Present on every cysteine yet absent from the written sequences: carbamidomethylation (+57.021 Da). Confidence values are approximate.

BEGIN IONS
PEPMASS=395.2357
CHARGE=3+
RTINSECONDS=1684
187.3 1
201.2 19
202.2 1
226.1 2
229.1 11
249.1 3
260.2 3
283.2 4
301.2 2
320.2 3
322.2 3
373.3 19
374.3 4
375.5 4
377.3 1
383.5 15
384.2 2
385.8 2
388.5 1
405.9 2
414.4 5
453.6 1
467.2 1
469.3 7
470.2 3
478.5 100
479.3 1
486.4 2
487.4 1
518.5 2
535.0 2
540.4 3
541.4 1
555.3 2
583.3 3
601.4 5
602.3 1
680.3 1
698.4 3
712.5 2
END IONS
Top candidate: DLKPEN[Deamidated]ILLK
P(correct): 98%
PTMs: deamidation on N6 | Explained intensity: 70% | Backbone bonds with an ion: 6 of 9 | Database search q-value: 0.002 | Neutral mass: 1182.685 Da | Stretches of unproven order: D1-L2, P4-E5, L9-K10
Marked peaks: 201.2: a_2, 229.1: b_2, 260.2: y_2, 301.2: y_5++, 373.3: y_3, 374.3: y_3 isotope, 414.4: y_7++, 478.5: y_8++, 486.4: y_4, 583.3: b_5, 601.4: y_5, 602.3: y_5 isotope, 698.4: b_6

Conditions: The analysed material came from Arabidopsis thaliana. Recombinant protein incubated with ATP, separated by SDS-PAGE, in-gel tryptic digestion, LC-MS/MS on an LTQ Orbitrap. Peptides were generated by digestion with trypsin. Instrument: LTQ Orbitrap (fragmentation by CID). Fragment tolerance: 0.5 m/z.